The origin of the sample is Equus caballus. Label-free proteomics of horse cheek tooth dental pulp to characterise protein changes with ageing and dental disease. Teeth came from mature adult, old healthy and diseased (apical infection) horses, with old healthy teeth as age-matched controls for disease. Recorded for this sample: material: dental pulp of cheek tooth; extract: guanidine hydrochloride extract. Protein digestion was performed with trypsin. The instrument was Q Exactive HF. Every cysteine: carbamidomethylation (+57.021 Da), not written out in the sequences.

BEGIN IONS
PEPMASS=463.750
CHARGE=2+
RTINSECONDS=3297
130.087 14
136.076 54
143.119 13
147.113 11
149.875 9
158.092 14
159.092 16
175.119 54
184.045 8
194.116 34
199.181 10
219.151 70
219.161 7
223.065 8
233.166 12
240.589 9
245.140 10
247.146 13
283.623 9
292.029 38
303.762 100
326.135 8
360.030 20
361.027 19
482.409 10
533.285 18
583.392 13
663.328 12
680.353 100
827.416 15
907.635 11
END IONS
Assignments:
ion	m/z
y1 +R	175.119
y4 +ATW	533.285
y5 +F	680.353
y6 +F	827.416
b2 +VF	247.146
y1-NH3	158.092
y5-NH3	663.328
a2	219.151
imm. W	159.092
Peptide call: VFFATWR
Confidence: high, 98%
Close rivals: none
Modifications: none; Calculated monoisotopic mass: 925.4810 Da; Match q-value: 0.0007